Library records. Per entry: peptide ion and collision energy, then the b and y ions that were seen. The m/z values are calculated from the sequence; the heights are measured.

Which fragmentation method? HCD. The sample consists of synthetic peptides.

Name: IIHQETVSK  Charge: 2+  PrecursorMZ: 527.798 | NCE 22
147.113,3 <y1+> | 227.175,9 <b2+> | 234.145,5 <y2+>
364.234,9 <b3+> | 414.714,100 <y7++> | 434.261,2 <y4+>
471.256,13 <y8++> | 492.293,3 <b4+> | 563.304,3 <y5+>
621.336,2 <b5+> | 691.362,13 <y6+> | 722.383,2 <b6+>
821.452,2 <b7+> | 828.421,26 <y7+> | 908.484,2 <b8+>

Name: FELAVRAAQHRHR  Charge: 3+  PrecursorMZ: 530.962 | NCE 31
175.119,100 <y1+> | 234.643,3 <y3++> | 277.118,61 <b2+>
303.173,6 <y4++> | 312.178,11 <y2+> | 390.202,9 <b3+>
438.239,9 <y7++> | 461.239,3 <b4+> | 468.279,3 <y3+>
516.290,14 <y8++> | 565.824,10 <y9++> | 601.342,22 <y10++>
640.355,48 <b11++> | 657.884,46 <y11++> | 708.884,76 <b12++>
716.409,5 <b6+> | 722.406,16 <y12++> | 858.483,4 <b8+>
875.471,3 <y7+> | 986.542,3 <b9+>

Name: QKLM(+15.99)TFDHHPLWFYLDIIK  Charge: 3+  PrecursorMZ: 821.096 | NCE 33
147.113,86 <y1+> | 257.161,6 <b2+> | 260.197,52 <y2+>
370.245,22 <b3+> | 373.281,24 <y3+> | 488.308,25 <y4+>
509.245,6 <b8++> | 577.774,5 <b9++> | 601.392,23 <y5+>
654.374,8 <y10++> | 722.903,15 <y11++> | 764.455,25 <y6+>
791.432,16 <y12++> | 849.417,76 <b13++> | 880.423,14 <b7+>
911.524,41 <y7+> | 973.004,9 <y15++> | 1017.482,15 <b8+>
1045.004,9 <b16++> | 1046.522,6 <y16++> | 1097.603,62 <y8+>
1103.064,8 <y17++> | 1154.541,6 <b9+> | 1307.740,100 <y10+>

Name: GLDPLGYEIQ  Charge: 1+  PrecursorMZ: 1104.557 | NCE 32
147.076,25 <y1+> | 171.113,5 <b2+> | 260.160,55 <y2+>
286.140,23 <b3+> | 383.193,54 <b4+> | 496.277,14 <b5+>
552.266,7 <y4+> | 553.298,35 <b6+> | 716.361,75 <b7+>
819.425,58 <y7+> | 845.404,100 <b8+> | 958.488,29 <b9+>